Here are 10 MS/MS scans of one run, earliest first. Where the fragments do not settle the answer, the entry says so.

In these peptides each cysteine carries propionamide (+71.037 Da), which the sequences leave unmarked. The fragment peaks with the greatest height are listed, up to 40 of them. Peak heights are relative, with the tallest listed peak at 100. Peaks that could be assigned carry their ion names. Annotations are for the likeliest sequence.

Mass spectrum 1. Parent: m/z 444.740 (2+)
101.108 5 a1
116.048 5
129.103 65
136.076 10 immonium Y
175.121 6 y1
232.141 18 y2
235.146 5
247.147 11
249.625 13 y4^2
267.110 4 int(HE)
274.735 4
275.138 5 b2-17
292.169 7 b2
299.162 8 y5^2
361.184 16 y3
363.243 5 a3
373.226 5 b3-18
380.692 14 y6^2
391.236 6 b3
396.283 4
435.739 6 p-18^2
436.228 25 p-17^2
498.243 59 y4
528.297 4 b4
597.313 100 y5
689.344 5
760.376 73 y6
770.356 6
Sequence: KYVHEGR
Posterior probability: 99%

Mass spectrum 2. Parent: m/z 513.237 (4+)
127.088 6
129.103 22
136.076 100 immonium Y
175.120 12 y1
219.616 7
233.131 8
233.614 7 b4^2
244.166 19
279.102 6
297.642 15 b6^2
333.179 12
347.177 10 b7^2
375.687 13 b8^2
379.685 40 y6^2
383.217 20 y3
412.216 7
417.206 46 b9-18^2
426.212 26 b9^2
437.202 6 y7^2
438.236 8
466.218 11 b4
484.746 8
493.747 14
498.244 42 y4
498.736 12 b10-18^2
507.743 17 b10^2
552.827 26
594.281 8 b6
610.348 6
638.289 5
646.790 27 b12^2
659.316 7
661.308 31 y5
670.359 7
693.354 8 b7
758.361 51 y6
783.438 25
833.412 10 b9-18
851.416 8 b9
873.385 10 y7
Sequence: GRDHAGVGTYYDPYDAHR
Posterior probability: 99%

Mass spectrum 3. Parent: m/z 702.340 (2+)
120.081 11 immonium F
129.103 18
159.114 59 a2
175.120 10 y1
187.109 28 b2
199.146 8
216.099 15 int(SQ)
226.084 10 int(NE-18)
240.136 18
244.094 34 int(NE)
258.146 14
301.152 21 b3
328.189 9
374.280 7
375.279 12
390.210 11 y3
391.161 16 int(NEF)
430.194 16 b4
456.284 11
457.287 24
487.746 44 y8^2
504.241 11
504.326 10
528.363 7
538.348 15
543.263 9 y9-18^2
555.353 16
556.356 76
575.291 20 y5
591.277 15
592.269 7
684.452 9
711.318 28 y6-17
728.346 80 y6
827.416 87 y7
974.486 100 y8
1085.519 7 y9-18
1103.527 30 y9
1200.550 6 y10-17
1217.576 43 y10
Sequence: SVNEFVH(+15.99)ANSQR
Posterior probability: 75%
Other possibilities: another sequence or form (prob. 25%)

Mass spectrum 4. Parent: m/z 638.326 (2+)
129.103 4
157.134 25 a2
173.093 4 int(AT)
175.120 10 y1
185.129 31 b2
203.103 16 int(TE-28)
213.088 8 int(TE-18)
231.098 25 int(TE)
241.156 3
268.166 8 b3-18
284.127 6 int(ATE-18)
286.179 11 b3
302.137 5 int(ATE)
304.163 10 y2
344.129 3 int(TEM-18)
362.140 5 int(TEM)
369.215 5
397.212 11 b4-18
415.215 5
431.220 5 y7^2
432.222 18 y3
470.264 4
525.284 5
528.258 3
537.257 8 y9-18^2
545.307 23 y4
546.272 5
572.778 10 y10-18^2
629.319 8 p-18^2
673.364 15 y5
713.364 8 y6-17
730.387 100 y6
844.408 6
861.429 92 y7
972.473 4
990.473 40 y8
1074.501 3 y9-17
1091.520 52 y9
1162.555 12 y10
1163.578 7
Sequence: LATEMGQLQER
Posterior probability: 99%

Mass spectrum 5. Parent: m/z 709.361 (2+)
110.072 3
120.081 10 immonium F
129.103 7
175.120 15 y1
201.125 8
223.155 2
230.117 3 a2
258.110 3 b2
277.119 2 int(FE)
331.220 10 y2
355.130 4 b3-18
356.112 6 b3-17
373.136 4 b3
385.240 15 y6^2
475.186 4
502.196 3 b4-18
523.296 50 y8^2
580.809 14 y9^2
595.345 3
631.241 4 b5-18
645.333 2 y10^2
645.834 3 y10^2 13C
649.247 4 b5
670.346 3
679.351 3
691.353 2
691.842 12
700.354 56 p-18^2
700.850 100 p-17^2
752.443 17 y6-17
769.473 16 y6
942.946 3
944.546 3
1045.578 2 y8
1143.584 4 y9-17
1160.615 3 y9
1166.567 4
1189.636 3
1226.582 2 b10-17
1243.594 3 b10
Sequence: QEDFEPVLERR
Posterior probability: 99%

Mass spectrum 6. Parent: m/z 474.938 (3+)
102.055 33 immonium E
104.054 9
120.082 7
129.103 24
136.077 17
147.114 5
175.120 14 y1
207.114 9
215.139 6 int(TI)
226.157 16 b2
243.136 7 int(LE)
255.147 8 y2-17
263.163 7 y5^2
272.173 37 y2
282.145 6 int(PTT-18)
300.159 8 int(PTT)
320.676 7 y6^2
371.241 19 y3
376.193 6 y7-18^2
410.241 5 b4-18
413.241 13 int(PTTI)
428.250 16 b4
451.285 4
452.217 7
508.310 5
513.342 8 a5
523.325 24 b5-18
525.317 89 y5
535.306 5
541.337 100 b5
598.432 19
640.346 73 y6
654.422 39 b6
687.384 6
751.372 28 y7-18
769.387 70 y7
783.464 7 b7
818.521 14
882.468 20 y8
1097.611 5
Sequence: KPTTILEDAT(-18.01)VPR
Posterior probability: 90%

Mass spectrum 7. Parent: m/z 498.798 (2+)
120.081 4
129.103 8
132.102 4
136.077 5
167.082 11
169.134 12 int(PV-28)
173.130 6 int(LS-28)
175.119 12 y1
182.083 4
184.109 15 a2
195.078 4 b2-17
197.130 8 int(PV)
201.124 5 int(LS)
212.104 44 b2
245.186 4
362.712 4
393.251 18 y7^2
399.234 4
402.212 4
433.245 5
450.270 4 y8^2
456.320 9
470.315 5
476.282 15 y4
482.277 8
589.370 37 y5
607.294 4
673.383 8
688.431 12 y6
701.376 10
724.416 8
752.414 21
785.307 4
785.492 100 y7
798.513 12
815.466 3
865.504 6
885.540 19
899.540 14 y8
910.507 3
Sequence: PNPVLSTIR
Posterior probability: 90%
Other possibilities: PNPVLSTLR (prob. 10%)

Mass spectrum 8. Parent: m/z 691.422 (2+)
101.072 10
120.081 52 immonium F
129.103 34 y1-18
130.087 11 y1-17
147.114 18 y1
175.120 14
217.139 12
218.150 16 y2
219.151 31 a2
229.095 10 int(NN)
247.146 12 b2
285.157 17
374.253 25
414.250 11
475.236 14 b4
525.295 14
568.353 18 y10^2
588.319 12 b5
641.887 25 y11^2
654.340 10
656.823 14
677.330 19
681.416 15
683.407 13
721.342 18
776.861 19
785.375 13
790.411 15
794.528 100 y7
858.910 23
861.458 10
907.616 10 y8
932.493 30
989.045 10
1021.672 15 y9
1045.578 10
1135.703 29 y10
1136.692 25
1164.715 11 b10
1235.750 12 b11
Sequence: VFNNIPRPLLAK
Posterior probability: 99%

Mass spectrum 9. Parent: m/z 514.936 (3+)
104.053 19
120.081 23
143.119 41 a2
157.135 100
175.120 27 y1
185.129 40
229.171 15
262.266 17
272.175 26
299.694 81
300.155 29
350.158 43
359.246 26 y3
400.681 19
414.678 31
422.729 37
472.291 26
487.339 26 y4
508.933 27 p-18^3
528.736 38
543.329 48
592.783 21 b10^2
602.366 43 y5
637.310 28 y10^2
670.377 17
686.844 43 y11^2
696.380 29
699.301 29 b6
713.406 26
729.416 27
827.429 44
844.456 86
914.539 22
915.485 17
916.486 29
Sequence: GIVYIDEIDKIAR with a calcium ion in place of two protons (+37.947 Da); the site is not settled
Posterior probability: 90%

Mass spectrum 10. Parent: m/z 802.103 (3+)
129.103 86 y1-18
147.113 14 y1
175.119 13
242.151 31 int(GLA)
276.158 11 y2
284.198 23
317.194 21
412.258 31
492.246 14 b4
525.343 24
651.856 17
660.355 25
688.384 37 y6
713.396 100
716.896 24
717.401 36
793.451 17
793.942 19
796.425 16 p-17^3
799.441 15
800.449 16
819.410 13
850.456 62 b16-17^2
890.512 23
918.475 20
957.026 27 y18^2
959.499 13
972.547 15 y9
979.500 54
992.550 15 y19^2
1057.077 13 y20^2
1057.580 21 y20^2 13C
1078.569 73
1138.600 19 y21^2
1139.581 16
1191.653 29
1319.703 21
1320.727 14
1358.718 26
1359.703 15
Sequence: KYEAPM(+15.99)VVKGAD(+14.02)LNGLAELVEK
Posterior probability: 30%
Other possibilities: KYEAPM(+15.99)VVK(+14.02)GADLNGLAELVEK (prob. 5%); another sequence or form (prob. 65%)

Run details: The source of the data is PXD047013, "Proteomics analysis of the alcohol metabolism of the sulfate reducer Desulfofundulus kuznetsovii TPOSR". This sample is of Desulfofundulus sp. TPOSR origin. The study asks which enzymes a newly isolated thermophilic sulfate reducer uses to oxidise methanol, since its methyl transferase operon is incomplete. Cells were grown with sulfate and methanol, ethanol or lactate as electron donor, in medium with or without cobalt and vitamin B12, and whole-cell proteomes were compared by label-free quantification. Experimental condition: strain: TPOSR (DSM 110707); genome: GCF_011393055.1; material: cells; treatment: lactate (20 mM) as electron donor; time: mid-exponential phase. The proteins had been digested by trypsin. Note that the data were acquired on Orbitrap Exploris 480 with HCD fragmentation.